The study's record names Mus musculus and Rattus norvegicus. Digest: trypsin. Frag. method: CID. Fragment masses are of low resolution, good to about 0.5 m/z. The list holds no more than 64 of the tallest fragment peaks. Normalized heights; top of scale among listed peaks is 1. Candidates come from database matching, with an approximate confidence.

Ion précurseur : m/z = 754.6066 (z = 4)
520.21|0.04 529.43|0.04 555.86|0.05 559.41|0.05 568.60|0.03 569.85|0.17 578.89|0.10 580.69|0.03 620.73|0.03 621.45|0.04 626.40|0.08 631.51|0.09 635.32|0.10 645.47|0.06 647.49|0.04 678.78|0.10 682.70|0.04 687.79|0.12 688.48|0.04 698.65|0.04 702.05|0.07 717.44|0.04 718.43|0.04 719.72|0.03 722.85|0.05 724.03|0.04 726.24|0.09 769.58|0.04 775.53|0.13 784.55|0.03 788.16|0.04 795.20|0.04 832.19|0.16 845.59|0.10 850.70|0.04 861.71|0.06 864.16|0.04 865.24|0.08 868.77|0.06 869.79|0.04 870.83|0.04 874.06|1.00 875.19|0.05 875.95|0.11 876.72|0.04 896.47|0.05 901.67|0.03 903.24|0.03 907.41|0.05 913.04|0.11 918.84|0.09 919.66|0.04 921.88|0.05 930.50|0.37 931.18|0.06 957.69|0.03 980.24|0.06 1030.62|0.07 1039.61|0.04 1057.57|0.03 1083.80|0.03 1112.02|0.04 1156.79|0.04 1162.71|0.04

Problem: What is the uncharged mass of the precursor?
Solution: The neutral mass is 3014.397 Da, from (m/z − 1.00728) × 4.

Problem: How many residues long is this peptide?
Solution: Number of residues: 26.

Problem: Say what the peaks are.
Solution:
845.59  y14++
874.06  y15++ +G
930.50  y16++ +L
687.79  y18+++ +TV
520.21  b4
1057.57  b9
578.89  b10++ +V
635.32  b11++ +L

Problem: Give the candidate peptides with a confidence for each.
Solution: DRFTGESYTVLGDTAIENGQHYWEVK [0.99]

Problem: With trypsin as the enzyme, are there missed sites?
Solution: 1 (after R2).

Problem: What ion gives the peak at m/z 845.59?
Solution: m/z 845.59, ion y14++, the last 14 residues (DTAIENGQHYWEVK), charge 2+.